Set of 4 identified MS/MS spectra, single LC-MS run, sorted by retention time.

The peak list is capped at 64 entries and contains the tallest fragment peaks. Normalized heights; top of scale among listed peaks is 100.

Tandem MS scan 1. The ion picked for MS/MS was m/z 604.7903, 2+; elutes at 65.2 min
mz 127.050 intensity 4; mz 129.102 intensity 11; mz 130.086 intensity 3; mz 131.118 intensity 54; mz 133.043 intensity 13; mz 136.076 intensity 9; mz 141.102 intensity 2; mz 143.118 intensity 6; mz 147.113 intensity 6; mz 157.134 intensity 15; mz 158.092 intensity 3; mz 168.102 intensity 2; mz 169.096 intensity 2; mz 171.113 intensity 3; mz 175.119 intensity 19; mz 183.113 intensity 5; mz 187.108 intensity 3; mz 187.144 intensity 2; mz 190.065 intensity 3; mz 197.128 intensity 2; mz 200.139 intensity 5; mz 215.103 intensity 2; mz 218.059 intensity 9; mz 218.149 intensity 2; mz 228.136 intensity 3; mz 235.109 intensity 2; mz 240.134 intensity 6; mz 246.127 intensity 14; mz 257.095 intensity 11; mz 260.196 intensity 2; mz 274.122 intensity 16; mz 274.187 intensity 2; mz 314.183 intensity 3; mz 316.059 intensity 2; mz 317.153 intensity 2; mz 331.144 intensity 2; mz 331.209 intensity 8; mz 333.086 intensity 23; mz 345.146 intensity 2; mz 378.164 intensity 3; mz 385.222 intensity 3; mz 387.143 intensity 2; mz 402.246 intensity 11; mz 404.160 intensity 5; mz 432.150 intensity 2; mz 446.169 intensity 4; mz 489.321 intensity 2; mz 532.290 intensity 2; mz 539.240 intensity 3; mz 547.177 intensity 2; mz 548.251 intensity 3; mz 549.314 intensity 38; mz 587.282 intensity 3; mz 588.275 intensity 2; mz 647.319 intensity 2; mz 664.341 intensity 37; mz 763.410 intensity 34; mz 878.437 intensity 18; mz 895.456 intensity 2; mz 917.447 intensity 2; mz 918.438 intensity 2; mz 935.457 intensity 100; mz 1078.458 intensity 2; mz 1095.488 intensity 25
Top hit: LC(cam)GDVDFAGVR (prob. 99%)
Elemental formula: C51H81N15O17S
Calculated mass: 1207.5656 Da
Error: +0.4 ppm
Share of listed intensity explained: 69%
Identified fragments:
mz 127.050 intensity 4 <unassigned>; mz 129.102 intensity 11 <unassigned>; mz 130.086 intensity 3 <unassigned>; mz 131.118 intensity 54 <unassigned>; mz 133.043 intensity 13 <imm(C(cam))>; mz 136.076 intensity 9 <unassigned>; mz 141.102 intensity 2 <unassigned>; mz 143.118 intensity 6 <unassigned>; mz 147.113 intensity 6 <unassigned>; mz 157.134 intensity 15 <unassigned>; mz 158.092 intensity 3 <y1-NH3>; mz 168.102 intensity 2 <unassigned>; mz 169.096 intensity 2 <unassigned>; mz 171.113 intensity 3 <unassigned>; mz 175.119 intensity 19 <y1>; mz 183.113 intensity 5 <unassigned>; mz 187.108 intensity 3 <int. DV-CO>; mz 187.144 intensity 2 <unassigned>; mz 190.065 intensity 3 <int. C(cam)G-CO>; mz 197.128 intensity 2 <unassigned>; mz 200.139 intensity 5 <unassigned>; mz 215.103 intensity 2 <int. DV>; mz 218.059 intensity 9 <int. C(cam)G>; mz 218.149 intensity 2 <unassigned>; mz 228.136 intensity 3 <int. AGV>; mz 235.109 intensity 2 <unassigned>; mz 240.134 intensity 6 <unassigned>; mz 246.127 intensity 14 <a2>; mz 257.095 intensity 11 <unassigned>; mz 260.196 intensity 2 <unassigned>; mz 274.122 intensity 16 <b2>; mz 274.187 intensity 2 <y2>; mz 314.183 intensity 3 <y3-NH3>; mz 316.059 intensity 2 <unassigned>; mz 317.153 intensity 2 <unassigned>; mz 331.144 intensity 2 <b3>; mz 331.209 intensity 8 <y3>; mz 333.086 intensity 23 <int. C(cam)GD>; mz 345.146 intensity 2 <unassigned>; mz 378.164 intensity 3 <unassigned>; mz 385.222 intensity 3 <y4-NH3>; mz 387.143 intensity 2 <unassigned>; mz 402.246 intensity 11 <y4>; mz 404.160 intensity 5 <unassigned>; mz 432.150 intensity 2 <unassigned>; mz 446.169 intensity 4 <b4>; mz 489.321 intensity 2 <unassigned>; mz 532.290 intensity 2 <y5-NH3>; mz 539.240 intensity 3 <y10-H2O++>; mz 547.177 intensity 2 <unassigned>; mz 548.251 intensity 3 <y10++>; mz 549.314 intensity 38 <y5>; mz 587.282 intensity 3 <unassigned>; mz 588.275 intensity 2 <unassigned>; mz 647.319 intensity 2 <y6-NH3>; mz 664.341 intensity 37 <y6>; mz 763.410 intensity 34 <y7>; mz 878.437 intensity 18 <y8>; mz 895.456 intensity 2 <unassigned>; mz 917.447 intensity 2 <y9-H2O>; mz 918.438 intensity 2 <y9-NH3>; mz 935.457 intensity 100 <y9>; mz 1078.458 intensity 2 <y10-NH3>; mz 1095.488 intensity 25 <y10>

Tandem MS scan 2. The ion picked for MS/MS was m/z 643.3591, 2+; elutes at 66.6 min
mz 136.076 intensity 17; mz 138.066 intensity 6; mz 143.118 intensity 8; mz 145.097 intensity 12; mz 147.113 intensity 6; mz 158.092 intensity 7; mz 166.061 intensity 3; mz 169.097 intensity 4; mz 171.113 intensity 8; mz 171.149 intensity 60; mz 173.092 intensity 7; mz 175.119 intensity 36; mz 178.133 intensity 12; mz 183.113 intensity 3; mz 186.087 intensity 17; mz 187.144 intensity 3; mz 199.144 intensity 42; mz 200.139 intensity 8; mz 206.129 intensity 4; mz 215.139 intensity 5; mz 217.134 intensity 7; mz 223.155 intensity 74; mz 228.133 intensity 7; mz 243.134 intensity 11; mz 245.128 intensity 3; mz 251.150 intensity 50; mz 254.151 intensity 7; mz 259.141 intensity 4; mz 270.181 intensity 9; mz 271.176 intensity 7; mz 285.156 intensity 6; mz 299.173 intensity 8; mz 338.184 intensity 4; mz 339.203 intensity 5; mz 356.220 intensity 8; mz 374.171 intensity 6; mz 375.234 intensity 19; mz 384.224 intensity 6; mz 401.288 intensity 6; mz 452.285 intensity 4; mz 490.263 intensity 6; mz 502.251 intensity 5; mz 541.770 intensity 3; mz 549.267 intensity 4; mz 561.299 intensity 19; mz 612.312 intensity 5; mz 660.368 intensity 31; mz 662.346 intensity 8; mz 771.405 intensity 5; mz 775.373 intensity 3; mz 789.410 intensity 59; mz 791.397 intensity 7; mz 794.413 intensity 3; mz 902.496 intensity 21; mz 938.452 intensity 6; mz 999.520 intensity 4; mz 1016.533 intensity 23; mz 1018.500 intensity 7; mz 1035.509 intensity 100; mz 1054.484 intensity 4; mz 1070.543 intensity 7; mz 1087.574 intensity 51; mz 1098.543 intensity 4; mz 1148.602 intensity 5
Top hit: VVANIEVADVTR (prob. 99%)
Elemental formula: C55H96N16O19
Calculated mass: 1284.7038 Da
Error: -0.1 ppm
Share of listed intensity explained: 53%
Identified fragments:
mz 136.076 intensity 17 <unassigned>; mz 138.066 intensity 6 <unassigned>; mz 143.118 intensity 8 <int. VA-CO>; mz 145.097 intensity 12 <unassigned>; mz 147.113 intensity 6 <unassigned>; mz 158.092 intensity 7 <y1-NH3>; mz 166.061 intensity 3 <unassigned>; mz 169.097 intensity 4 <unassigned>; mz 171.113 intensity 8 <int. VA>; mz 171.149 intensity 60 <a2>; mz 173.092 intensity 7 <unassigned>; mz 175.119 intensity 36 <y1>; mz 178.133 intensity 12 <unassigned>; mz 183.113 intensity 3 <unassigned>; mz 186.087 intensity 17 <int. AN>; mz 187.144 intensity 3 <unassigned>; mz 199.144 intensity 42 <b2>; mz 200.139 intensity 8 <int. NI-CO>; mz 206.129 intensity 4 <unassigned>; mz 215.139 intensity 5 <int. IE-CO>; mz 217.134 intensity 7 <unassigned>; mz 223.155 intensity 74 <unassigned>; mz 228.133 intensity 7 <int. NI>; mz 243.134 intensity 11 <int. IE>; mz 245.128 intensity 3 <unassigned>; mz 251.150 intensity 50 <unassigned>; mz 254.151 intensity 7 <unassigned>; mz 259.141 intensity 4 <y2-NH3>; mz 270.181 intensity 9 <b3>; mz 271.176 intensity 7 <unassigned>; mz 285.156 intensity 6 <int. VAN>; mz 299.173 intensity 8 <int. ANI>; mz 338.184 intensity 4 <unassigned>; mz 339.203 intensity 5 <unassigned>; mz 356.220 intensity 8 <unassigned>; mz 374.171 intensity 6 <unassigned>; mz 375.234 intensity 19 <y3>; mz 384.224 intensity 6 <b4>; mz 401.288 intensity 6 <unassigned>; mz 452.285 intensity 4 <unassigned>; mz 490.263 intensity 6 <y4>; mz 502.251 intensity 5 <unassigned>; mz 541.770 intensity 3 <unassigned>; mz 549.267 intensity 4 <unassigned>; mz 561.299 intensity 19 <y5>; mz 612.312 intensity 5 <unassigned>; mz 660.368 intensity 31 <y6>; mz 662.346 intensity 8 <unassigned>; mz 771.405 intensity 5 <y7-H2O>; mz 775.373 intensity 3 <unassigned>; mz 789.410 intensity 59 <y7>; mz 791.397 intensity 7 <unassigned>; mz 794.413 intensity 3 <unassigned>; mz 902.496 intensity 21 <y8>; mz 938.452 intensity 6 <unassigned>; mz 999.520 intensity 4 <unassigned>; mz 1016.533 intensity 23 <y9>; mz 1018.500 intensity 7 <unassigned>; mz 1035.509 intensity 100 <unassigned>; mz 1054.484 intensity 4 <unassigned>; mz 1070.543 intensity 7 <y10-NH3>; mz 1087.574 intensity 51 <y10>; mz 1098.543 intensity 4 <unassigned>; mz 1148.602 intensity 5 <unassigned>

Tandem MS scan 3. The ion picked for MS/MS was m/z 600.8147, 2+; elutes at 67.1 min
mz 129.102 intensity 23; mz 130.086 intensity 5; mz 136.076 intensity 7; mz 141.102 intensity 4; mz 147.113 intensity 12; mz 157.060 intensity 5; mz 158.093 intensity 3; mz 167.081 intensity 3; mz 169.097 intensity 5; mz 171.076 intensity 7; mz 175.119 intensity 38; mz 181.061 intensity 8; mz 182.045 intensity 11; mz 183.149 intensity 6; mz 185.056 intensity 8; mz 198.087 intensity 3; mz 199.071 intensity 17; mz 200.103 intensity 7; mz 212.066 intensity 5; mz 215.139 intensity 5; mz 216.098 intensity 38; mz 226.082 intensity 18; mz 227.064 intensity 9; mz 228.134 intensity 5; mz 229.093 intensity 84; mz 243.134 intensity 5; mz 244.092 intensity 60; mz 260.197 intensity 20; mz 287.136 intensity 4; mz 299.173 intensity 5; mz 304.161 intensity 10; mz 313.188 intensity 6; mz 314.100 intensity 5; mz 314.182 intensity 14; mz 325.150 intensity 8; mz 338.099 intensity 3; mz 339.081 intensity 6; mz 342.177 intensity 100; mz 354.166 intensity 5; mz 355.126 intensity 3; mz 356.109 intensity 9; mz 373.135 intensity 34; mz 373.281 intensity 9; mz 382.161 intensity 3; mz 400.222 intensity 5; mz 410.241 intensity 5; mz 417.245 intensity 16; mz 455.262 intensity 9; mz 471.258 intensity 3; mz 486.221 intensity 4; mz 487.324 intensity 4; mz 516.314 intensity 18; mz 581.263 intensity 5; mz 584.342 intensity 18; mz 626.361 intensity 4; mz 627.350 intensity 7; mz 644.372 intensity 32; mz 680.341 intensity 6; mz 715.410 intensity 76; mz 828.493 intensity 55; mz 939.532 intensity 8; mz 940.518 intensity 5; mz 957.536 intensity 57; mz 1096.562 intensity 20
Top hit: NEELAQVLER (prob. 99%)
Elemental formula: C50H85N15O19
Calculated mass: 1199.6146 Da
Error: +0.2 ppm
Share of listed intensity explained: 54%
Identified fragments:
mz 129.102 intensity 23 <unassigned>; mz 130.086 intensity 5 <unassigned>; mz 136.076 intensity 7 <unassigned>; mz 141.102 intensity 4 <unassigned>; mz 147.113 intensity 12 <unassigned>; mz 157.060 intensity 5 <unassigned>; mz 158.093 intensity 3 <y1-NH3>; mz 167.081 intensity 3 <unassigned>; mz 169.097 intensity 5 <unassigned>; mz 171.076 intensity 7 <unassigned>; mz 175.119 intensity 38 <y1>; mz 181.061 intensity 8 <unassigned>; mz 182.045 intensity 11 <unassigned>; mz 183.149 intensity 6 <unassigned>; mz 185.056 intensity 8 <unassigned>; mz 198.087 intensity 3 <unassigned>; mz 199.071 intensity 17 <unassigned>; mz 200.103 intensity 7 <int. AQ>; mz 212.066 intensity 5 <unassigned>; mz 215.139 intensity 5 <int. EL-CO>; mz 216.098 intensity 38 <a2>; mz 226.082 intensity 18 <b2-H2O>; mz 227.064 intensity 9 <b2-NH3>; mz 228.134 intensity 5 <int. QV>; mz 229.093 intensity 84 <unassigned>; mz 243.134 intensity 5 <int. EL>; mz 244.092 intensity 60 <b2>; mz 260.197 intensity 20 <unassigned>; mz 287.136 intensity 4 <y2-NH3>; mz 299.173 intensity 5 <int. AQV>; mz 304.161 intensity 10 <y2>; mz 313.188 intensity 6 <int. LAQ>; mz 314.100 intensity 5 <unassigned>; mz 314.182 intensity 14 <unassigned>; mz 325.150 intensity 8 <unassigned>; mz 338.099 intensity 3 <unassigned>; mz 339.081 intensity 6 <unassigned>; mz 342.177 intensity 100 <unassigned>; mz 354.166 intensity 5 <unassigned>; mz 355.126 intensity 3 <b3-H2O>; mz 356.109 intensity 9 <b3-NH3>; mz 373.135 intensity 34 <b3>; mz 373.281 intensity 9 <unassigned>; mz 382.161 intensity 3 <unassigned>; mz 400.222 intensity 5 <y3-NH3>; mz 410.241 intensity 5 <unassigned>; mz 417.245 intensity 16 <y3>; mz 455.262 intensity 9 <unassigned>; mz 471.258 intensity 3 <unassigned>; mz 486.221 intensity 4 <b4>; mz 487.324 intensity 4 <unassigned>; mz 516.314 intensity 18 <y4>; mz 581.263 intensity 5 <unassigned>; mz 584.342 intensity 18 <unassigned>; mz 626.361 intensity 4 <y5-H2O>; mz 627.350 intensity 7 <y5-NH3>; mz 644.372 intensity 32 <y5>; mz 680.341 intensity 6 <unassigned>; mz 715.410 intensity 76 <y6>; mz 828.493 intensity 55 <y7>; mz 939.532 intensity 8 <y8-H2O>; mz 940.518 intensity 5 <y8-NH3>; mz 957.536 intensity 57 <y8>; mz 1096.562 intensity 20 <unassigned>

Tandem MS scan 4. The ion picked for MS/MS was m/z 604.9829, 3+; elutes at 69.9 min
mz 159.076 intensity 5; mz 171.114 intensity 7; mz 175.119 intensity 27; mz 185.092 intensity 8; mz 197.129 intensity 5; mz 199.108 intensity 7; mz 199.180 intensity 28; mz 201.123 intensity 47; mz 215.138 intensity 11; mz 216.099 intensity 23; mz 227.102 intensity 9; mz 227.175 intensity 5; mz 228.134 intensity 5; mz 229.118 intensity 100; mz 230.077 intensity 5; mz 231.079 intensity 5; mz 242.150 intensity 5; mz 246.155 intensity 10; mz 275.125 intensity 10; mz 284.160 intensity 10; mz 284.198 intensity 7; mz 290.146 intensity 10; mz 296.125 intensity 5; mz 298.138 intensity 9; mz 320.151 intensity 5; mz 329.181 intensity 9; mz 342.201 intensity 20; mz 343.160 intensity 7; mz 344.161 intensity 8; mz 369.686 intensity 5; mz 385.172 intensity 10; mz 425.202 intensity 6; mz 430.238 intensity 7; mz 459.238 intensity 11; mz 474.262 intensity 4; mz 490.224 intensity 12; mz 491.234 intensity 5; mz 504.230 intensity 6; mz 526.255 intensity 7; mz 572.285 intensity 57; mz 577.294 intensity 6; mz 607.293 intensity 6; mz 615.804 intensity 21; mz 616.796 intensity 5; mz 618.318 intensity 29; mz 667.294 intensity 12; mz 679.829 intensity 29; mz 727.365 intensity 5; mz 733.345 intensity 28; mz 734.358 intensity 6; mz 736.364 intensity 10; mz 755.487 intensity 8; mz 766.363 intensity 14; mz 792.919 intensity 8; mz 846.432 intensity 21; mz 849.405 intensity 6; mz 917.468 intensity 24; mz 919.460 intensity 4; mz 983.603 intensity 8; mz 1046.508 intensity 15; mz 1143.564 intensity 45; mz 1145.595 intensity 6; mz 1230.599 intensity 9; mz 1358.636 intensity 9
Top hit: VELIGASPEAIDKAEDR (prob. 99%)
Elemental formula: C77H129N21O29
Calculated mass: 1811.9265 Da
Error: +0.2 ppm
Share of listed intensity explained: 77%
Identified fragments:
mz 159.076 intensity 5 <int. AS>; mz 171.114 intensity 7 <int. IG>; mz 175.119 intensity 27 <y1>; mz 185.092 intensity 8 <int. SP>; mz 197.129 intensity 5 <unassigned>; mz 199.108 intensity 7 <int. PE-CO>; mz 199.180 intensity 28 <int. LI-CO>; mz 201.123 intensity 47 <a2>; mz 215.138 intensity 11 <unassigned>; mz 216.099 intensity 23 <int. GAS>; mz 227.102 intensity 9 <int. PE>; mz 227.175 intensity 5 <int. LI>; mz 228.134 intensity 5 <unassigned>; mz 229.118 intensity 100 <b2>; mz 230.077 intensity 5 <unassigned>; mz 231.079 intensity 5 <unassigned>; mz 242.150 intensity 5 <int. IGA>; mz 246.155 intensity 10 <unassigned>; mz 275.125 intensity 10 <unassigned>; mz 284.160 intensity 10 <unassigned>; mz 284.198 intensity 7 <int. LIG>; mz 290.146 intensity 10 <y2>; mz 296.125 intensity 5 <unassigned>; mz 298.138 intensity 9 <int. PEA>; mz 320.151 intensity 5 <unassigned>; mz 329.181 intensity 9 <int. KAE>; mz 342.201 intensity 20 <b3>; mz 343.160 intensity 7 <unassigned>; mz 344.161 intensity 8 <unassigned>; mz 369.686 intensity 5 <unassigned>; mz 385.172 intensity 10 <int. ASPE>; mz 425.202 intensity 6 <unassigned>; mz 430.238 intensity 7 <unassigned>; mz 459.238 intensity 11 <y8++>; mz 474.262 intensity 4 <unassigned>; mz 490.224 intensity 12 <y4>; mz 491.234 intensity 5 <unassigned>; mz 504.230 intensity 6 <unassigned>; mz 526.255 intensity 7 <unassigned>; mz 572.285 intensity 57 <y10++>; mz 577.294 intensity 6 <unassigned>; mz 607.293 intensity 6 <y11-NH3++>; mz 615.804 intensity 21 <y11++>; mz 616.796 intensity 5 <unassigned>; mz 618.318 intensity 29 <y5>; mz 667.294 intensity 12 <unassigned>; mz 679.829 intensity 29 <y13++>; mz 727.365 intensity 5 <y14-H2O++>; mz 733.345 intensity 28 <y6>; mz 734.358 intensity 6 <unassigned>; mz 736.364 intensity 10 <y14++>; mz 755.487 intensity 8 <unassigned>; mz 766.363 intensity 14 <unassigned>; mz 792.919 intensity 8 <y15++>; mz 846.432 intensity 21 <y7>; mz 849.405 intensity 6 <unassigned>; mz 917.468 intensity 24 <y8>; mz 919.460 intensity 4 <unassigned>; mz 983.603 intensity 8 <unassigned>; mz 1046.508 intensity 15 <y9>; mz 1143.564 intensity 45 <y10>; mz 1145.595 intensity 6 <unassigned>; mz 1230.599 intensity 9 <y11>; mz 1358.636 intensity 9 <y13>

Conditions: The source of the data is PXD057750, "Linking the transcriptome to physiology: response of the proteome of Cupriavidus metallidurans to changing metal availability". Sampled organism(s): Cupriavidus metallidurans CH34. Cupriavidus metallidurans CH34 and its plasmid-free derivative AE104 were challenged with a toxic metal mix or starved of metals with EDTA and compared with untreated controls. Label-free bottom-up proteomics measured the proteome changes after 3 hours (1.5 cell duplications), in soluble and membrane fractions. The sample: medium: Tris-buffered mineral salt medium with sodium gluconate. Proteolysis: trypsin. Measured on Orbitrap Exploris 480 (HCD).